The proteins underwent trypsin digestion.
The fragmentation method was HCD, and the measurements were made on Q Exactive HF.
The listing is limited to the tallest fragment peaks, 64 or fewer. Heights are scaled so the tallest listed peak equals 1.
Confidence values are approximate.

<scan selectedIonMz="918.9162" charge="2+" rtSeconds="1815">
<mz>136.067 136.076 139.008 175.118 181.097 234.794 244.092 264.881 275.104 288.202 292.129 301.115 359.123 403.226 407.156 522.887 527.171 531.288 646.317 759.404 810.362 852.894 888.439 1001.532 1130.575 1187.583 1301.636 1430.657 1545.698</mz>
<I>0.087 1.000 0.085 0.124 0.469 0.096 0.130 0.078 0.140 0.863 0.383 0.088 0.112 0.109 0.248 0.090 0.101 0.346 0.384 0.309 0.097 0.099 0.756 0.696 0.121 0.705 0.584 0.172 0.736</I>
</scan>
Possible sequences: {"YQDENGEIELDQDIR": "99%"}
Modified residues: none; Molecular formula: C76H117N21O32; Precursor mass error: +0.3 ppm; Matched intensity: 86%; Residues the ladder does not order: Y1-Q2
Fragment annotation: 136.076 imm(Y), 288.202 y2, 888.439 y7, 1545.698 y13, 1187.583 y10, 1001.532 y8, 1301.636 y11, 646.317 y5, 292.129 b2, 531.288 y4, 759.404 y6, 407.156 b3, 1430.657 y12, 275.104 b2-NH3, 244.092 internal-QD, 175.118 y1, 1130.575 y9, 403.226 y3, 301.115 internal-ENG